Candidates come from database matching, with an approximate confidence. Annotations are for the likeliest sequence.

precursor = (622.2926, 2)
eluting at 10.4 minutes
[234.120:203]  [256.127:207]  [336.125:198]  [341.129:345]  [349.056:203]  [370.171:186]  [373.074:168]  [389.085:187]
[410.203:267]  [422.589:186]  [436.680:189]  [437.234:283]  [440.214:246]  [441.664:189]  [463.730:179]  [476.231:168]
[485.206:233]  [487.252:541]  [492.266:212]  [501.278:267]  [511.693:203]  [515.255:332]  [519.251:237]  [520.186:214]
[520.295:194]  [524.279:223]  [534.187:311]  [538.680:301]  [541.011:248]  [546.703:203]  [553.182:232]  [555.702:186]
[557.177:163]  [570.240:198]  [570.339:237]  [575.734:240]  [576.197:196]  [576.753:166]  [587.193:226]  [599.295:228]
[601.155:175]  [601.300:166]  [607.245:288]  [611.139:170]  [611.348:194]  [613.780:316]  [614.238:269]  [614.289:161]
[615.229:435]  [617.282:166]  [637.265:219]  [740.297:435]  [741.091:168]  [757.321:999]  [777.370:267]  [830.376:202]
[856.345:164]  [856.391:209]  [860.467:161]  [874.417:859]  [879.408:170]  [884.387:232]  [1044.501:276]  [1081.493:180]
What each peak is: y(7)+ (777.370) | y(8)+ (874.417) | b(4)+ (370.171) | p-NH3++ (613.780)
What it could be:
1. PSGQPETADVSR (45%)

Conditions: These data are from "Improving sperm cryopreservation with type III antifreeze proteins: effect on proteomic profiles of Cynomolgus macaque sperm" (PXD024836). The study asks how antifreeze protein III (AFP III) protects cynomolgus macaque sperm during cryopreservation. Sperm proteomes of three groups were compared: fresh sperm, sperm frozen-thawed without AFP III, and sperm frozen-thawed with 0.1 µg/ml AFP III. The sample was digested using trypsin. Instrument used: timsTOF Pro.